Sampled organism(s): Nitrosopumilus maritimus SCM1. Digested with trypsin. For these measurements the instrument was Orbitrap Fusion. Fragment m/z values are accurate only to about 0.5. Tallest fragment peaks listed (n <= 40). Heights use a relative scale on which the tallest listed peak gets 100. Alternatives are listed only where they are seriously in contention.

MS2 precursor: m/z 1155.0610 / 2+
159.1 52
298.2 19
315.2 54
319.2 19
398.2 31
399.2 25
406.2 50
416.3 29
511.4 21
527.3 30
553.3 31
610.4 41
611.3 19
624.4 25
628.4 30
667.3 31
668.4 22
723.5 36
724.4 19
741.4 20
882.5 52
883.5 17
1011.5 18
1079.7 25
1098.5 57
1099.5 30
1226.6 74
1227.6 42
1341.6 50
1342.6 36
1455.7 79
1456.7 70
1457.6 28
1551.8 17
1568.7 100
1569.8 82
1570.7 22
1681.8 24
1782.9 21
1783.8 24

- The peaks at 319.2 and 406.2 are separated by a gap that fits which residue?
  Gap of 87.0 observed, consistent with residue mass 87.0 for serine (S).

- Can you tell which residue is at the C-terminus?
  The residue is lysine (K).

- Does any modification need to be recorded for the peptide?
  No, there is none to report.

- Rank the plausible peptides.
  VLWQTILNDGASESQNFSGDK
Confidence: near certain

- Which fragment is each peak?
  y_15 (1568.7), y_15+i (1569.8), y_14 (1455.7), y_12 (1226.6), y_14+i (1456.7), y_10 (1098.5), y_8 (882.5), immonium W (159.1), y_4 (406.2), y_13 (1341.6), y_12+i (1227.6), b_5-18 (610.4), b_6-18 (723.5), y_13+i (1342.6), y_5 (553.3), y_6 (667.3), b_4 (527.3), b_5 (628.4), y_10+i (1099.5), b_3 (399.2), y_16 (1681.8), y_17+i (1783.8), y_17 (1782.9), b_6 (741.4), y_3 (319.2), y_9 (1011.5), y_8+i (883.5), y_15-17 (1551.8)

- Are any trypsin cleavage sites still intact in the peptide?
  Missed cleavages: none.